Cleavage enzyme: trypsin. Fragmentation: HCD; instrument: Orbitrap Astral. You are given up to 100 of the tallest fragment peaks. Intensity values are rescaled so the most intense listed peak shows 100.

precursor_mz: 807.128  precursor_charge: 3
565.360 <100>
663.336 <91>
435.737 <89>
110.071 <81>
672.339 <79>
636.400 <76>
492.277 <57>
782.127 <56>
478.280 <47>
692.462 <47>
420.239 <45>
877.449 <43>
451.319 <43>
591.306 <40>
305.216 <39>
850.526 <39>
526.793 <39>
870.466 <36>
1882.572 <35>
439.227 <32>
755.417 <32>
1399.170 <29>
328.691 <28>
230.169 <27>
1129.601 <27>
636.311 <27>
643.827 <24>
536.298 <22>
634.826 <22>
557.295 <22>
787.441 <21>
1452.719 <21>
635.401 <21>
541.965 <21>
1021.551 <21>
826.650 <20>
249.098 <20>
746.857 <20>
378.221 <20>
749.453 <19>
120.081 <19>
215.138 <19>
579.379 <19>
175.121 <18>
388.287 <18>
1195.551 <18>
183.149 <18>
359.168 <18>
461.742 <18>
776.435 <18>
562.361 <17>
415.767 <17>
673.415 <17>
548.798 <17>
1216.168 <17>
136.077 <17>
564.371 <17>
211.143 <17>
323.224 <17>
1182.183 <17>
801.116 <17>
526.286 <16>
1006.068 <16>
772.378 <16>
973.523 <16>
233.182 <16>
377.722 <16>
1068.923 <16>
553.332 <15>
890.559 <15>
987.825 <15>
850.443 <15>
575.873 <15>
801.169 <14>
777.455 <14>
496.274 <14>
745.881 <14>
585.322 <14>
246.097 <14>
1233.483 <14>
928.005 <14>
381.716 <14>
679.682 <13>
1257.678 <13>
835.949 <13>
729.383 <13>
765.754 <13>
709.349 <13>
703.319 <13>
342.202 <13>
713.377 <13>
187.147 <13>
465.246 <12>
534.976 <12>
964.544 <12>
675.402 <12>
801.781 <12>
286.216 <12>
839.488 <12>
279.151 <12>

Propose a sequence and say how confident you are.
[TMTpro]-N[Deamidated]HVVDISESGLITIAGGK[TMTpro]
Certainty: 99%

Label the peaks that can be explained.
{"110.071": "immonium H", "215.138": "IT internal", "279.151": "b2^2+", "328.691": "b3^2+", "378.221": "b4^2+", "420.239": "b1", "435.737": "b5^2+", "451.319": "y1", "492.277": "b6^2+", "526.793": "b7-H2O^2+", "557.295": "b2", "565.360": "y3", "591.306": "b8-H2O^2+", "634.826": "b9-H2O^2+", "636.400": "y4", "643.827": "b9^2+", "663.336": "b10-H2O^2+", "672.339": "b10^2+", "675.402": "y11^2+", "801.116": "precursor-H2O^3+", "835.949": "b13^2+", "850.526": "y6", "870.466": "b5", "928.005": "b15^2+"}

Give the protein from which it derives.
Glycerol-3-phosphate dehydrogenase, mitochondrial (GPD2, P43304), residues 419 to 436.

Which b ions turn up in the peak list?
b1, b2, b3, b4, b5, b6, b9, b10, b13 and b15.

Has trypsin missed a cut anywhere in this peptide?
Zero missed sites.

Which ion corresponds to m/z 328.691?
It is b3^2+ at m/z 328.691: the first 3 residues (NHV), charge 2+.